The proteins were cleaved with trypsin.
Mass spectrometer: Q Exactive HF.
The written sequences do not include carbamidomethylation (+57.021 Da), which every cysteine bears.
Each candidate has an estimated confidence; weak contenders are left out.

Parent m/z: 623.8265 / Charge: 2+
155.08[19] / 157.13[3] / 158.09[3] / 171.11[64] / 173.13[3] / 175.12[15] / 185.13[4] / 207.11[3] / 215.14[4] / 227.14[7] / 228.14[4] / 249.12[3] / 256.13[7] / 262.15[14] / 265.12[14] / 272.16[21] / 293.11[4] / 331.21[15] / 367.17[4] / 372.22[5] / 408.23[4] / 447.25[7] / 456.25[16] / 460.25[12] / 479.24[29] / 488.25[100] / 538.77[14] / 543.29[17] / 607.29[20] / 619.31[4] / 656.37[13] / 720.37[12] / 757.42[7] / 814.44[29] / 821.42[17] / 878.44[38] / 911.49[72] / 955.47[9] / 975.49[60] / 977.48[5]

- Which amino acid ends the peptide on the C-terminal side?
  Arginine (R)

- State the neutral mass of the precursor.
  1245.638 Da. Working: subtract the proton mass 1.00728 from the m/z, then multiply by 2.

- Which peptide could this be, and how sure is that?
  1. GITPGTLM[+15.9949]EGVR (prob. 99%)

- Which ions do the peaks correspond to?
  - y1+, 175.12
- y3+, 331.21
- y4+, 460.25
- y5+, 607.29
- y6+, 720.37
- y7+, 821.42
- y8+, 878.44
- y9+, 975.49
- y9++, 488.25
- y10++, 538.77
- b2+, 171.11
- b3+, 272.16
- y1-NH3+, 158.09
- y5-CH4SO+, 543.29
- y6-CH4SO+, 656.37
- y7-CH4SO+, 757.42
- y8-CH4SO+, 814.44
- y9-CH4SO+, 911.49
- y9-CH4SO++, 456.25
- y9-H2O++, 479.24
- b5-H2O+, 408.23
- b10-H2O+, 955.47
- int. PG, 155.08
- int. IT, 215.14
- int. TPG, 256.13

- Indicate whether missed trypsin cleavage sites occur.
  Count: 0.

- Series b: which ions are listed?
  b2 and b3.

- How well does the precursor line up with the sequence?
  The calculated m/z is 623.8266, so the error is -0.2 ppm.